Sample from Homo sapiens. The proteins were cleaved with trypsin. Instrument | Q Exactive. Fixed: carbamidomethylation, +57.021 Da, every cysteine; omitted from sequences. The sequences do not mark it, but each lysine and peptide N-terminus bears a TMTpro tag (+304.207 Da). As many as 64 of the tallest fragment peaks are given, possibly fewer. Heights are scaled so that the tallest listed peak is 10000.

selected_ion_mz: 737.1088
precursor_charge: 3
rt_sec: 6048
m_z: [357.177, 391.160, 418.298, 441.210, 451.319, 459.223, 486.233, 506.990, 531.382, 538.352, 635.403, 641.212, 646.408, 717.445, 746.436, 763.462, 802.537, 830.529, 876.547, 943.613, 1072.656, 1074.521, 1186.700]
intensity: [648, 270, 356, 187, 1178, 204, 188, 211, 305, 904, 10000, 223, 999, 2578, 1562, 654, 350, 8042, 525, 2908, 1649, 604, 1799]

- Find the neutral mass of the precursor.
  2208.305 Da, the result of (m/z minus 1.00728) times 3.

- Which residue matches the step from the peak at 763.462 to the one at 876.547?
  The gap is 113.085, which matches leucine or isoleucine (L/I), residue mass 113.084.

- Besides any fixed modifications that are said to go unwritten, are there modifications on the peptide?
  None.

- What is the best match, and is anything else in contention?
  LIDALIENFLQPSK - 99%

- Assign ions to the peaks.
  int(IEN)	357.177
int(ENF)	391.160
b1	418.298
y1	451.319
b2	531.382
y2	538.352
y3	635.403
b3	646.408
b4	717.445
y4-NH3	746.436
y4	763.462
a5	802.537
b5	830.529
y5	876.547
b6	943.613
b7	1072.656
b8	1186.700

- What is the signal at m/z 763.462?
  The annotation at m/z 763.462 is y4, which stands for the last 4 residues (QPSK), charge 1+.